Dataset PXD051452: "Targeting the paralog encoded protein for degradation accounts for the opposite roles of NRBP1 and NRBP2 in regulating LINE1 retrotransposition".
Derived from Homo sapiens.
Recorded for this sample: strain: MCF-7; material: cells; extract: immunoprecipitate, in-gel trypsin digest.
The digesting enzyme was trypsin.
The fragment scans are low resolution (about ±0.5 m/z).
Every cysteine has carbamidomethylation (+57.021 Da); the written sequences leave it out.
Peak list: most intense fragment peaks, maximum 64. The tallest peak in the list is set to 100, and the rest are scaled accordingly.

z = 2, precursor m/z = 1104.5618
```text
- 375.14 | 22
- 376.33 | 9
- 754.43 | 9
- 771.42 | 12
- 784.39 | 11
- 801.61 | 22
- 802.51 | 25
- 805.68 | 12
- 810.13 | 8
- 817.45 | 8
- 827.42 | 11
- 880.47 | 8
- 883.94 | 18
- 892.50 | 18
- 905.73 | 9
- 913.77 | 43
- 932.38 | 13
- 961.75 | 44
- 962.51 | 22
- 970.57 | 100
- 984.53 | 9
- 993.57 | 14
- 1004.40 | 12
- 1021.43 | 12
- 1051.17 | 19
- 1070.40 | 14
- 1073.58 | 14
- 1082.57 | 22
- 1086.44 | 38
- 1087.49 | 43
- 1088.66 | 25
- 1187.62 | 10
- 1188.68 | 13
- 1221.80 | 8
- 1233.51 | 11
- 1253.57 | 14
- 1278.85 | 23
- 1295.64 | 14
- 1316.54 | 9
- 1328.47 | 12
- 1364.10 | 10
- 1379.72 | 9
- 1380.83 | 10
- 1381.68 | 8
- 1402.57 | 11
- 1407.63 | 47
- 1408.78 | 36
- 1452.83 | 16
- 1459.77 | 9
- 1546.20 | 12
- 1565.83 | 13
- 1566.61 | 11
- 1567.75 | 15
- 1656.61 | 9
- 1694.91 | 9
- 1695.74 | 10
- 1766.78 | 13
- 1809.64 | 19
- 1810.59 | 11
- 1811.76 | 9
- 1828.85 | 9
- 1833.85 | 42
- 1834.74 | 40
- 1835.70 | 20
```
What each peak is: 375.14: y3; 1187.62: y10; 1316.54: y11; 913.77: y16²⁺; 970.57: y17²⁺; 892.50: b8; 1021.43: b9; 1407.63: b12; 1833.85: b16; 1567.75: y13-H2O; 961.75: y17-H2O²⁺; 993.57: a9; 1379.72: a12; 784.39: y7-NH3 or y13-H2O²⁺; 1408.78: b12+i; 1834.74: b16+i
Suggested sequence: [+26.0157]-LEIPGSRLEQEEPLTDAER
Confidence: 30%
Other possibilities: anything else 70%
Neutral mass: 2207.109 Da